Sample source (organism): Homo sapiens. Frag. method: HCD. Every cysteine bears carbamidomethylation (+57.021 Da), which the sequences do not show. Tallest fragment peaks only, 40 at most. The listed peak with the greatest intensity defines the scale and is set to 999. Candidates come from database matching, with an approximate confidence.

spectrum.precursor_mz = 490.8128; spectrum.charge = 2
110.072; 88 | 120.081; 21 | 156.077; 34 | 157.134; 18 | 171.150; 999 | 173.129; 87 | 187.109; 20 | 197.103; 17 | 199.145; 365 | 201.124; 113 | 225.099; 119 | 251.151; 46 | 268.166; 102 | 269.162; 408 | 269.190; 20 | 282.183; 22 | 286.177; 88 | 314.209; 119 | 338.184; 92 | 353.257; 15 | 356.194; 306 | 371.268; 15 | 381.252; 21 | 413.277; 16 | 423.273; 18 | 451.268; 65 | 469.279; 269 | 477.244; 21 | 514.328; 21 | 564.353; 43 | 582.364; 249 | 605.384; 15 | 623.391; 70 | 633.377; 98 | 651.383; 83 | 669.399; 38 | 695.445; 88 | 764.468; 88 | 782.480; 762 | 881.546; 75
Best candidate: VVSLLLSHL (99%)
Theoretical neutral mass: 979.6066 Da
Protein's organism: Homo sapiens
Precursor neutral mass: 979.611 Da
Annotated peaks:
immonium H	110.072
a(2)	171.150
internal SL-28	173.129
internal VS	187.109
internal SH-28	197.103
b(2)	199.145
internal SL	201.124
internal SH	225.099
y(2)-18	251.151
b(3)-18	268.166
y(2)	269.162
b(3)	286.177
internal SLL	314.209
y(3)-18	338.184
y(3)	356.194
b(4)-18	381.252
internal VSLL	413.277
y(4)-18	451.268
y(4)	469.279
y(5)-18	564.353
y(5)	582.364
y(6)	695.445
y(7)-18	764.468
y(7)	782.480
y(8)	881.546